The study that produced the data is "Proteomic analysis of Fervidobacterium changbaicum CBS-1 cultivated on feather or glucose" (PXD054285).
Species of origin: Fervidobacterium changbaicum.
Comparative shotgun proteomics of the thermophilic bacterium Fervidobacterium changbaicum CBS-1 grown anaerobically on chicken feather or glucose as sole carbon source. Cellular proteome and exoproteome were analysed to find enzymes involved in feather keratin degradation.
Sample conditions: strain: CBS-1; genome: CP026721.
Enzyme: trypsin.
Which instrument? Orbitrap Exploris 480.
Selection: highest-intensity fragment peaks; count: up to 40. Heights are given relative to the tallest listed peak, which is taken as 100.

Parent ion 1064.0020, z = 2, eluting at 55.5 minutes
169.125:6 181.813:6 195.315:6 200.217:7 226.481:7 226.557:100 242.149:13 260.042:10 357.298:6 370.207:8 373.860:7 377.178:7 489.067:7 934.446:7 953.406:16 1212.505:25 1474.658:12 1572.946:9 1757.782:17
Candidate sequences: {"LQQPSVYVC[Carbamidomethyl]VGTGC[Carbamidomethyl]TASGSR": 0.90}
Mass error: +0.5 ppm | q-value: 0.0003 | Order not shown by the fragments: L1-Q2, P4-V8, C9-V10, G11-R20
Ion assignments: y_10 953.406 | y_12 1212.505 | y_17 1757.782 | b_2 242.149 | b_3 370.207